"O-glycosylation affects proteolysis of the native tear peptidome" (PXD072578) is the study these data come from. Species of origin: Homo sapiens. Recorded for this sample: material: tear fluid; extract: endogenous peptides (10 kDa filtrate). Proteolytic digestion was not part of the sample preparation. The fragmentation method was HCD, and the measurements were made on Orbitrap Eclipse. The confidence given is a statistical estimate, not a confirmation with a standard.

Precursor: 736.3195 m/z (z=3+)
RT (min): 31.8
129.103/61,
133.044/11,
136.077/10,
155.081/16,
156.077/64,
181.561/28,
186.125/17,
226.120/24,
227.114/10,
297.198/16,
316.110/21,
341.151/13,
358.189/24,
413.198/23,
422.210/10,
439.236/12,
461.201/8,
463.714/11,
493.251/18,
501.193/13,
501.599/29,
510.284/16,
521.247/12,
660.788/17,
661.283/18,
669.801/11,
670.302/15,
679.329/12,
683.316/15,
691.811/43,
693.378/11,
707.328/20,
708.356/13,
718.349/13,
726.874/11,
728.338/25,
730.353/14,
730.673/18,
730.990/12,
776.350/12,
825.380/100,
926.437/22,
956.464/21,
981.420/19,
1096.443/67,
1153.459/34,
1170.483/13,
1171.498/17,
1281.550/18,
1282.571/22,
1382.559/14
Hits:
1. NSRYWC(cam)NDGKTPGAVNAC(cam)H: 0.99
PTMs: carbamidomethylation on C6 and carbamidomethylation on C18
Formula: C91H135N31O30S2
Theoretical neutral mass: 2205.9433 Da
Share of listed intensity explained: 54%
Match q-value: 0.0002
From protein: Lysozyme C (LYZ, P61626)
Location: 78-96
Neutral mass: 2205.937 Da
Stretches of unproven order: N1-R3, C6-N7, P12-V15, N16-A17
What each peak is:
y1: 156.077
y2: 316.110
y4: 501.193
y8: 825.380
y8²⁺: 413.198
y9: 926.437
y9²⁺: 463.714
b3: 358.189
b4: 521.247
b5: 707.328
b7: 981.420
b8: 1096.443
b9: 1153.459
b10: 1281.550
b11²⁺: 691.811
b3-NH3: 341.151
internal-PG: 155.081
internal-GK: 186.125
internal-PGA: 226.120
internal-PGAVN: 439.236
imm(C(cam)): 133.044
imm(Y): 136.077